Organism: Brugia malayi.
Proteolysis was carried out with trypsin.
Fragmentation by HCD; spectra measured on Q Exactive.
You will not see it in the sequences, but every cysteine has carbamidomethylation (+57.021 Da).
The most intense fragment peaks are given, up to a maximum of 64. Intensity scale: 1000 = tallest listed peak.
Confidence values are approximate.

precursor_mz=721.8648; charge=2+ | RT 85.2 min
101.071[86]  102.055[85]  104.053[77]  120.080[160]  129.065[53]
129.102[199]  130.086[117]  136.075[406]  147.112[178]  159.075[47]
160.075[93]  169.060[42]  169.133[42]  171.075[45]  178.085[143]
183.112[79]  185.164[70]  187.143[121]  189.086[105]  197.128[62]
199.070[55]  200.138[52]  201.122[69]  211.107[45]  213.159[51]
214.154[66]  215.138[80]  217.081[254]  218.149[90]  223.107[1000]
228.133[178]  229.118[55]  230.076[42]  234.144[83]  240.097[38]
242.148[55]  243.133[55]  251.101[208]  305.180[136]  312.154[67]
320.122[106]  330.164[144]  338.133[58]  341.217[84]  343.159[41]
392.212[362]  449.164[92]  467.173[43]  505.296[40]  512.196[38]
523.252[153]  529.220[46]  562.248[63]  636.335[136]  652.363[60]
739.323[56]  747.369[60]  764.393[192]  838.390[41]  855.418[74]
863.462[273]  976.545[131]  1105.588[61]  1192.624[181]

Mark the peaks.
m/z 223.107: a2
m/z 136.075: immonium Y
m/z 392.212: y4
m/z 863.462: y8
m/z 217.081: int(SE)
m/z 251.101: b2
m/z 129.102: y1-H2O
m/z 764.393: y7
m/z 1192.624: y11
m/z 228.133: int(VQ)
m/z 147.112: y1
m/z 523.252: y5
m/z 330.164: int(SEL)
m/z 305.180: y3
m/z 636.335: y6
m/z 976.545: y9
m/z 130.086: y1-NH3
m/z 320.122: b3-H2O
m/z 189.086: int(SE-CO)
m/z 449.164: b4-H2O
m/z 218.149: y2
m/z 101.071: immonium Q
m/z 102.055: immonium E
m/z 341.217: int(LVQ)
m/z 215.138: int(EL-CO)
m/z 104.053: immonium M
m/z 185.164: int(LV-CO)
m/z 201.122: y2-NH3
m/z 312.154: int(SEL-H2O)
m/z 214.154: int(QI-CO)
m/z 562.248: b5-H2O
m/z 1105.588: y10
m/z 747.369: y7-NH3
m/z 338.133: b3
m/z 199.070: int(SE-H2O)
m/z 242.148: int(QI)
m/z 243.133: int(EL)
m/z 200.138: y2-H2O
m/z 213.159: int(LV)
m/z 159.075: int(SA)
m/z 467.173: b4

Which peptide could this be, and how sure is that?
SYSELVQIMSSAK
P(correct): 99%
Likely also present: LGEDNINVVEGNEQFISASK (3+, m/z 721.69): y2 234.144, y5 505.296, b5 529.220, y6 652.363, b8 855.418